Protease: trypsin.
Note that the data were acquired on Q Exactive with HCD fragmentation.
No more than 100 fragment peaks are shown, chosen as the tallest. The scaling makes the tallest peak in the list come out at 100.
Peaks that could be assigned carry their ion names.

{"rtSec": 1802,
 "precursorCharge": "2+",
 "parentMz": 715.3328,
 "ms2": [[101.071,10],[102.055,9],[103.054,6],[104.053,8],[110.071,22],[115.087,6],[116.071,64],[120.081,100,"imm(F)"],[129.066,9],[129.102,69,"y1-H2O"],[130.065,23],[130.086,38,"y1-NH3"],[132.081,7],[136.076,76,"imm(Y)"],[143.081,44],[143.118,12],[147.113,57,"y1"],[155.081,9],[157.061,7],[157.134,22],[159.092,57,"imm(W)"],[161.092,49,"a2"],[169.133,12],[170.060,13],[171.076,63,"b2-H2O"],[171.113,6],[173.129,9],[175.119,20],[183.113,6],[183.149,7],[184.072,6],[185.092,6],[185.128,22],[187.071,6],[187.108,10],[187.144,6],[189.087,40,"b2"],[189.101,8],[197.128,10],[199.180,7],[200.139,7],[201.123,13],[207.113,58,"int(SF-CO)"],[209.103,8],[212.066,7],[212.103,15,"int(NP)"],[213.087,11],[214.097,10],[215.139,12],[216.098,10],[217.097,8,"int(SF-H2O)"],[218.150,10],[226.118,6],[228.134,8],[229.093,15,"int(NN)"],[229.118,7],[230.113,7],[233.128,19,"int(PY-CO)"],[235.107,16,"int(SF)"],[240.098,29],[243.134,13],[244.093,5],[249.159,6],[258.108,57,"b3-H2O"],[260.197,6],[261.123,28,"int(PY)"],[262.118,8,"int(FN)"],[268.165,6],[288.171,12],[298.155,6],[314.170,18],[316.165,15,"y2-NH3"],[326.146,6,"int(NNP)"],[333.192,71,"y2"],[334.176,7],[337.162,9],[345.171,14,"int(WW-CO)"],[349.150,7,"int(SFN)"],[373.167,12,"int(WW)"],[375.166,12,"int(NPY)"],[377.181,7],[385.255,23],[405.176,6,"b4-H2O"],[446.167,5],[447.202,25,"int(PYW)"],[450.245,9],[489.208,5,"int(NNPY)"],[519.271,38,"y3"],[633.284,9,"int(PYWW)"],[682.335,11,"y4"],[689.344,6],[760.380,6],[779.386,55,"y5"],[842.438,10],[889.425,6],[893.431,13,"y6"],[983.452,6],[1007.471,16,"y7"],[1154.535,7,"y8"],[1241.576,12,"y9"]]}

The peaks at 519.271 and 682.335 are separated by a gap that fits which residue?
Subtraction gives 163.064, which matches the residue mass of tyrosine (Y) (163.063).

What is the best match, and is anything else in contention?
1. STSFNNPYWWK [99%]

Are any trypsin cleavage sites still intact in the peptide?
No missed cleavages.